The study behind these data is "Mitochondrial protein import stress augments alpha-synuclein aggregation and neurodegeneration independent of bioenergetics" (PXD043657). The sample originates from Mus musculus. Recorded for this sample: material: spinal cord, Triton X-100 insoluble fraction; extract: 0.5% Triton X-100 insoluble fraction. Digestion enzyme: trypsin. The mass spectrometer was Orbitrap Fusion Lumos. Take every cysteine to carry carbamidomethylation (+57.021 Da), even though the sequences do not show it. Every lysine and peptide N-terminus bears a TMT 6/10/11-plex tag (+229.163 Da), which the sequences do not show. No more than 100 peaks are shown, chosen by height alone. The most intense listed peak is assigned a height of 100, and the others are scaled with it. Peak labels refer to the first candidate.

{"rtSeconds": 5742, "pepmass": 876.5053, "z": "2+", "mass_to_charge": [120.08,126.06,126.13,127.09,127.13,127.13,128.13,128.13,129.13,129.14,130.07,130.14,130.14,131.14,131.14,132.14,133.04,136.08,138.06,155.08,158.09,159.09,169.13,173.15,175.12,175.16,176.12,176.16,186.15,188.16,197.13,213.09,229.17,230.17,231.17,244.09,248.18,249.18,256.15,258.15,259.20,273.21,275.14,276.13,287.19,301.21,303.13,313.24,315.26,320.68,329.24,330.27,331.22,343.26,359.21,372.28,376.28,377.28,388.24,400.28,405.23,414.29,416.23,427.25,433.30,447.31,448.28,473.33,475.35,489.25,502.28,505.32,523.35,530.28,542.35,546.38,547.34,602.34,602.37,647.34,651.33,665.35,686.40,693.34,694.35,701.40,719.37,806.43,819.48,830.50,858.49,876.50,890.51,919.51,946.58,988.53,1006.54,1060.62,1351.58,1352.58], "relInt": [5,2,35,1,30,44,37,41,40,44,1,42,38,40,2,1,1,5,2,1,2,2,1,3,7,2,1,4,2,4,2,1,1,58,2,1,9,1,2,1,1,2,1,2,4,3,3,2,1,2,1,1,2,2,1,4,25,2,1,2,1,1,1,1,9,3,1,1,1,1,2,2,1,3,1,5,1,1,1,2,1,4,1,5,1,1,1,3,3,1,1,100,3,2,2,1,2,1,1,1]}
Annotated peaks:
m/z 876.50: p^2
m/z 230.17: intact tag
m/z 129.14: reporter ion
m/z 127.13: reporter ion
m/z 130.14: reporter ion
m/z 128.13: reporter ion
m/z 131.14: reporter ion
m/z 129.13: reporter ion
m/z 130.14: reporter ion
m/z 128.13: reporter ion
m/z 126.13: reporter ion
m/z 127.13: reporter ion
m/z 376.28: y1
m/z 136.08: immonium Y
m/z 693.34: b4
m/z 665.35: a4
m/z 287.19: b1
m/z 530.28: b3
m/z 806.43: b5
m/z 505.32: y2
m/z 231.17: intact tag M+1
m/z 377.28: y1 M+1
m/z 919.51: b6
m/z 131.14: reporter ion
m/z 1006.54: b7
m/z 502.28: a3
m/z 946.58: y6
m/z 259.20: a1
m/z 988.53: b7-18
m/z 416.23: b2
m/z 388.24: a2
m/z 694.35: b4 M+1
m/z 132.14: reporter ion M+1
Top hit: GENYILSLQEK
Est. probability: 99%
Lower-ranked matches: none
Chemical formula: C73[13C]8H132N16[15N]2O24
Precursor error: +5.1 ppm
Intensity explained: 82%
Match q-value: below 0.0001
From protein: Intraflagellar transport protein 140 homolog (Ift140, E9PY46)
Position in protein: 308-318
Taxon: Mus musculus
Measured neutral mass: 1750.996 Da
Order not shown by the fragments: L8-Q9